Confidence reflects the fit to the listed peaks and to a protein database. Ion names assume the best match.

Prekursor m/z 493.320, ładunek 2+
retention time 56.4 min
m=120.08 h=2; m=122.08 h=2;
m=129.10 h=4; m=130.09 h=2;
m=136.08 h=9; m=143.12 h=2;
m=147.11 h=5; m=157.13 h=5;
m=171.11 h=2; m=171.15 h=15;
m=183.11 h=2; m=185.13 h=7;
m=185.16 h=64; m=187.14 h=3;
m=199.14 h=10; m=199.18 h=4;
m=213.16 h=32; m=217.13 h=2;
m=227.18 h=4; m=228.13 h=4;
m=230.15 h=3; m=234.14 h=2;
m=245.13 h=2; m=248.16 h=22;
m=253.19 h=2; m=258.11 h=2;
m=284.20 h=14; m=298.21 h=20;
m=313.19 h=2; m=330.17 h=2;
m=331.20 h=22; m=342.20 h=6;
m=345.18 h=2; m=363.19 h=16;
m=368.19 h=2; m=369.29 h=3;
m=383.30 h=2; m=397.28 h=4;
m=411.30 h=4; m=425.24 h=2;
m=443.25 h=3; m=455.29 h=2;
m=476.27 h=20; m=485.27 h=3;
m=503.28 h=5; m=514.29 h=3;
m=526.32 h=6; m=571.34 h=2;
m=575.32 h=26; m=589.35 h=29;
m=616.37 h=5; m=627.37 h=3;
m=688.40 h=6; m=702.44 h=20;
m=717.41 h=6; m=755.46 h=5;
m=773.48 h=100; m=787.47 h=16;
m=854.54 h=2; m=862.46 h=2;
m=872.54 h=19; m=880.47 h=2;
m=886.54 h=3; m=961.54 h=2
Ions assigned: 147.11 y(1) +K, 248.16 y(2) +T, 363.19 y(3) +D, 476.27 y(4) +L, 589.35 y(5) +L, 702.44 y(6) +I, 773.48 y(7) +A, 872.54 y(8) +V, 213.16 b(2) +IV, 284.20 b(3) +A, 397.28 b(4) +I, 129.10 y(1)-18, 130.09 y(1)-17, 230.15 y(2)-18, 345.18 y(3)-18, 571.34 y(5)-18, 755.46 y(7)-18, 854.54 y(8)-18, 185.16 a(2), 369.29 a(4), 143.12 internal-VA-28, 157.13 internal-AI-28, 171.11 internal-VA, 185.13 internal-AI, 199.18 internal-IL-28, 227.18 internal-IL, 298.21 internal-AIL, 330.17 internal-LDT, 342.20 internal-LLD, 411.30 internal-AILL, 443.25 internal-LLDT, 455.29 internal-ILLD
Suggested sequence: IVAILLDTK, probability 0.99
PTMs: none; Calculated monoisotopic mass: 984.6219 Da; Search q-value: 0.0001; Protein: Pyruvate kinase (pyk, Q99TG5); Measured neutral mass: 984.625 Da; Order taken from the database: none

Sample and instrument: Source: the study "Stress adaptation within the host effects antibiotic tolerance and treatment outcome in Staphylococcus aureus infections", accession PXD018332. The sample analysed here came from Staphylococcus aureus. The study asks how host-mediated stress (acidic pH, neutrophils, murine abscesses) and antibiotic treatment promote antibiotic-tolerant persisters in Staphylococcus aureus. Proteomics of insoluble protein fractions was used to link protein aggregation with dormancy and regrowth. Conditions of this sample: extract: insoluble protein fraction, trypsin digest. The proteins were cleaved with trypsin. The experiment used Q Exactive as its mass spectrometer.